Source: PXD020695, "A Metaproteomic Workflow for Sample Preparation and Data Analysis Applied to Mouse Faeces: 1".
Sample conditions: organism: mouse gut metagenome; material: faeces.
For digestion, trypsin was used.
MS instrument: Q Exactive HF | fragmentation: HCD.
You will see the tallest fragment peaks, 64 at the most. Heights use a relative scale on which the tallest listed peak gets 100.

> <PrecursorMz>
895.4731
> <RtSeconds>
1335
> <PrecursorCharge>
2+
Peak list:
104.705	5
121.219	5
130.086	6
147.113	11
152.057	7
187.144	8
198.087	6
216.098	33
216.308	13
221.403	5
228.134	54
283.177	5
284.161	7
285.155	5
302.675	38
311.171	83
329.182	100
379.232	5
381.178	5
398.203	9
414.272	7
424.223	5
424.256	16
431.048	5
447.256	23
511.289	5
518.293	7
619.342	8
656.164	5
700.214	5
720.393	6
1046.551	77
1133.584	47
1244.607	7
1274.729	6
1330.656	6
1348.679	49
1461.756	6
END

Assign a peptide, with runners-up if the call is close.
INTISQSPTQTTAGSGVK
Est. probability: 99%

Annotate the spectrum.
147.11  y(1) +K
447.26  y(5)
518.29  y(6) +A
619.34  y(7) +T
720.39  y(8) +T
1046.55  y(11) +PTQ
1133.58  y(12) +S
1348.68  y(14) +SQ
1461.76  y(15) +I
228.13  b(2) +IN
329.18  b(3) +T
130.09  y(1)-NH3
1244.61  y(13)-NH3
1330.66  y(14)-H2O
311.17  b(3)-H2O
424.26  b(4)-H2O
511.29  b(5)-H2O
198.09  internal-NT-H2O
216.10  internal-NT

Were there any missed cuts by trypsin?
None present.

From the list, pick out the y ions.
y1, y5, y6, y7, y8, y11, y12, y14 and y15.